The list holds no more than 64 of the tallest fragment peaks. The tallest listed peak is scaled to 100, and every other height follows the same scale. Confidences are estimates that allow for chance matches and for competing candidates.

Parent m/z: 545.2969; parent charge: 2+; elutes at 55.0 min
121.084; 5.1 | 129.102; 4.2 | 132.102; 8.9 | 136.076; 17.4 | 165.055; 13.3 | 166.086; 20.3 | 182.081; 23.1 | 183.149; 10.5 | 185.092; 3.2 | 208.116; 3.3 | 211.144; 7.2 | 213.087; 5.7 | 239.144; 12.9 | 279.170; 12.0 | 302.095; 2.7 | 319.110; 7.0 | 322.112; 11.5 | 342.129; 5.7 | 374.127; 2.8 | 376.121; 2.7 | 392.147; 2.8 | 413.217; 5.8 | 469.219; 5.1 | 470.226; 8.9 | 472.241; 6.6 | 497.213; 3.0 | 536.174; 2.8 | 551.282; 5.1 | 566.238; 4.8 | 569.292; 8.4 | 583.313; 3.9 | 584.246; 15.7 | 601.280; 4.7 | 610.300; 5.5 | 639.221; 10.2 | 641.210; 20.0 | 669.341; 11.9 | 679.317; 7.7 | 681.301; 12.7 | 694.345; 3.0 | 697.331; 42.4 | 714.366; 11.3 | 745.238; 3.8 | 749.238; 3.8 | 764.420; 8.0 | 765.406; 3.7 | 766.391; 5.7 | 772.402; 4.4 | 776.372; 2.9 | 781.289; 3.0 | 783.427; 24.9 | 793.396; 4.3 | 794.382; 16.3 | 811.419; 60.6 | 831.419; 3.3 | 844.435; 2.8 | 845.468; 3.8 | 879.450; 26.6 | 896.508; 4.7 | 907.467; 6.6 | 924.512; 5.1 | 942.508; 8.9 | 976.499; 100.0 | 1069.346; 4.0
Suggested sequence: LPDEKVELF (high, 99%)
Formula: C51H80N10O16 | Calculated monoisotopic mass: 1088.5754 Da | Cleavages seen: 6 of 8 | From protein: Pericentriolar material 1 protein (PCM1, Q15154) | Measured neutral mass: 1088.579 Da
Ion assignments: y1 = 166.09; a2 = 183.15; b2 = 211.14; internal PD = 213.09; y2 = 279.17; internal PDE = 342.13; internal PDEK = 470.23; internal DEKV = 472.24; internal PDEKV = 569.29; b5 = 583.31; y6 = 764.42; a7 = 783.43; b7 = 811.42; y7 = 879.45; a8 = 896.51; b8-NH3 = 907.47; b8 = 924.51; y8 = 976.50
Likely interfering peptide: SPFHDIPIY/2 at m/z 544.78, with y1 = 182.08; b2 = 185.09; b4 = 469.22; b5 = 584.25; b6 = 697.33; b7 = 794.38

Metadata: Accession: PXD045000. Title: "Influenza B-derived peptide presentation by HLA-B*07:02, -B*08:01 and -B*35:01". The analysed material came from Homo sapiens. Sample details: strain: C1R.B*35:01; material: B-lymphoblastoid cells; genotype: transfected with HLA-B*35:01; treatment: uninfected; extract: HLA class I peptides immunopurified with W6/32 antibody; fraction: pool 5. Digestion enzyme: none used. What were the spectra measured on? Q Exactive.